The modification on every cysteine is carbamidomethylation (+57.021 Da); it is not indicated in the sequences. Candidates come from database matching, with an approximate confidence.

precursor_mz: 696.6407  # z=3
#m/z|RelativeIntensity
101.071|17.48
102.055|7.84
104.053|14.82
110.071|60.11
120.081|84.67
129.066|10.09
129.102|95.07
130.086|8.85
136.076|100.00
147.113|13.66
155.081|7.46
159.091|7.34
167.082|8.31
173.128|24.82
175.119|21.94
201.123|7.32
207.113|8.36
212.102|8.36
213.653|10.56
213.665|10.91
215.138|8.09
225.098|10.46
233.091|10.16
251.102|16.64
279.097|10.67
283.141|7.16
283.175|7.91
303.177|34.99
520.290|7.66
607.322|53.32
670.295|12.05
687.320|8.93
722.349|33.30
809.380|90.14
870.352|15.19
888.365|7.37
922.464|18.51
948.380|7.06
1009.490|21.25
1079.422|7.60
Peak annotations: 104.053 is immonium M, 110.071 is immonium H, 120.081 is immonium F, 136.076 is immonium Y, 155.081 is int PG, 173.128 is int SL-CO, 175.119 is y(1), 201.123 is int SL, 215.138 is int TL, 225.098 is int HS, 251.102 is a(2), 279.097 is b(2), 520.290 is y(4), 607.322 is y(5), 722.349 is y(6), 809.380 is y(7), 922.464 is y(8), 948.380 is b(9), 1009.490 is y(9), 1079.422 is b(10)
Assignment: YDPGHSFSGMSLSDSMTLR, firm
Modifications: none; Elemental formula: C88H134N24O31S2; Calculated mass: 2086.9088 Da; Bonds covered: 9 of 18; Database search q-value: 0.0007; Species: Mus musculus; Order not shown by the fragments: Y1-D2, P3-G9, M16-L18

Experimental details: The sample was prepared from Mus musculus. Experimental condition: strain: Fh1-/- clone 1 cell line; material: cells; genotype: Fh1 knockout; time: 48 hours culture; extract: RIME immunoprecipitation, on-bead tryptic digest. Digestion: trypsin. Instrument: Q Exactive HF; fragmentation: HCD.